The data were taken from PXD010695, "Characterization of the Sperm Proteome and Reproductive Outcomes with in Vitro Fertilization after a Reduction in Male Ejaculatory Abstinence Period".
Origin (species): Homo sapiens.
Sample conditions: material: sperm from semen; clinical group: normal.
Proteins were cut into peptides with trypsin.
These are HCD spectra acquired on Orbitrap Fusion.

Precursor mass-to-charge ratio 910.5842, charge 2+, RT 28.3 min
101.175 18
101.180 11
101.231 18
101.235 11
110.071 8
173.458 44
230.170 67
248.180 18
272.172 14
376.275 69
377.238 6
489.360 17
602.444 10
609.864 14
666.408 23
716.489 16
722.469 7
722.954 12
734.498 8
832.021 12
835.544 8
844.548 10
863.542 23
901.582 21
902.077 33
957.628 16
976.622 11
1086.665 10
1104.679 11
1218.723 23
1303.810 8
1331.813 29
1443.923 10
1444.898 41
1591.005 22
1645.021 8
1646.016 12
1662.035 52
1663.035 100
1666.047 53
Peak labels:
| m/z | ion |
|---|---|
| 376.28 | y1 |
| 489.36 | y2 |
| 602.44 | y3 |
| 716.49 | y4 |
| 844.55 | y5 |
| 957.63 | y6 |
| 1086.67 | y7 |
| 1443.92 | y8 |
| 722.47 | y8^2+ |
| 377.24 | b1 |
| 734.50 | b2 |
| 863.54 | b3 |
| 976.62 | b4 |
| 1104.68 | b5 |
| 1218.72 | b6 |
| 609.86 | b6^2+ |
| 1331.81 | b7 |
| 666.41 | b7^2+ |
| 1444.90 | b8 |
| 722.95 | b8^2+ |
| 835.54 | a3 |
| 1303.81 | a7 |
| 901.58 | parent-H2O^2+ |
| 902.08 | parent-NH3^2+ |
| 230.17 | tag ion |
Sequence: (+229.16)-FK(+229.16)EIQNLIK(+229.16) [almost certain, 99%]
PTMs: a TMT 6/10/11-plex tag on the N-terminus, a TMT 6/10/11-plex tag on K2 and a TMT 6/10/11-plex tag on K9
Elemental formula: C77[13C]12H149N16[15N]3O20
Backbone bonds with an ion: 8 of 8
Observed mass: 1819.154 Da
Order taken from the database: none